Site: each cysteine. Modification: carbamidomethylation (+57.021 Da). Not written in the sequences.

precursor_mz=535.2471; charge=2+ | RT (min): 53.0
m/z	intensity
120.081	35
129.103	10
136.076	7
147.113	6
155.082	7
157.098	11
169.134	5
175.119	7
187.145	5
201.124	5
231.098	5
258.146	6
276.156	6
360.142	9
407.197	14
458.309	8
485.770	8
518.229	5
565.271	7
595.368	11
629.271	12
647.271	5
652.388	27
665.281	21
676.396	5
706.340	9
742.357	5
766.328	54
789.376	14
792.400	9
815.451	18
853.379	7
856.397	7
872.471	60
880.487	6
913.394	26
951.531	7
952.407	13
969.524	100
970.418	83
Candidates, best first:
* VGFTEEMEK - very high
Calculated monoisotopic mass: 1068.4798 Da | Mass error: -0.1 ppm | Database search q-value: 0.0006 | Residues whose order the peaks leave open: none
What each peak is: 120.081 (imm F); 129.103 (a_2); 147.113 (y_1); 157.098 (b_2); 231.098 (int TE); 258.146 (y_2-H2O); 276.156 (y_2); 360.142 (int TEE); 407.197 (y_3); 518.229 (y_4-H2O); 647.271 (y_5-H2O); 665.281 (y_5); 766.328 (y_6); 913.394 (y_7); 952.407 (y_8-H2O); 970.418 (y_8)

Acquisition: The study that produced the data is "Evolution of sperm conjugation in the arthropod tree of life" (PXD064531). The digestion used trypsin. The spectra were recorded on Orbitrap Fusion Lumos.